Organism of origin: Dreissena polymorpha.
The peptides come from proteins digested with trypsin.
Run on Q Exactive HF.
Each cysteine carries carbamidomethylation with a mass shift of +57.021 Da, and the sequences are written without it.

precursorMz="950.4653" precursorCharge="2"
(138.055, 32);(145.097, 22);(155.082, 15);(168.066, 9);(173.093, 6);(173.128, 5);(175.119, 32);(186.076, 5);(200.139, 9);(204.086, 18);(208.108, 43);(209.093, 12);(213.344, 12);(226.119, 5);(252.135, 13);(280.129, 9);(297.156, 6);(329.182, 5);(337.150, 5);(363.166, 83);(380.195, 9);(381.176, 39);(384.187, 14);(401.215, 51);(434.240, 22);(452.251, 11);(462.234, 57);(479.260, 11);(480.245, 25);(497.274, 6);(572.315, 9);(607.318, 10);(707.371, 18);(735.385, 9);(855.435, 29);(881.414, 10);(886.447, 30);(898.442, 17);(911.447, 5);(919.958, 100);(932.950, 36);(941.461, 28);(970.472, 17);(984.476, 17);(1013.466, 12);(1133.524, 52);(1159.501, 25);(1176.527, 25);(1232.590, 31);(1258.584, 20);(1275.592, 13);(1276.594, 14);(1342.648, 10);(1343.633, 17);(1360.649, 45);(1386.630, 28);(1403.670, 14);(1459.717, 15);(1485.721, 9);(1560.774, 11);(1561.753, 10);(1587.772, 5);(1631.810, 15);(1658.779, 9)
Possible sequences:
- QPATVQVYDYYK(carb)PER - 90%
Elemental formula: C86H126N22O27 | Error: -0.1 ppm | Matched intensity: 47% | Cleavages seen: 12 of 14 | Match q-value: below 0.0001 | Neutral mass: 1898.916 Da | Order not fixed by the main ion series: T4-V5, P13-E14
Fragment annotation: 401.215 y3, 208.108 b2-H2O, 381.176 b4-NH3, 175.119 y1, 886.447 y14²⁺, 941.461 parent-H2O²⁺, 1386.630 y10-NH3, 1159.501 y8-NH3, 1176.527 y8, 480.245 b5-NH3, 145.097 internal AT-CO, 1258.584 y9-NH3, 707.371 b7-NH3, 898.442 y6, 984.476 b9-H2O, 155.082 internal AT-H2O, 384.187 y3-NH3, 1403.670 y10, 1276.594 y9 13C, 1275.592 y9, 1013.466 y7, 209.093 b2-NH3, 479.260 b5-H2O, 881.414 y6-NH3, 607.318 b6-H2O, 572.315 y4, 380.195 b4-H2O, 280.129 b3-NH3, 1485.721 y11-NH3, 735.385 y5, 173.093 internal AT, 297.156 b3, 497.274 b5, 329.182 internal TVQ, 226.119 b2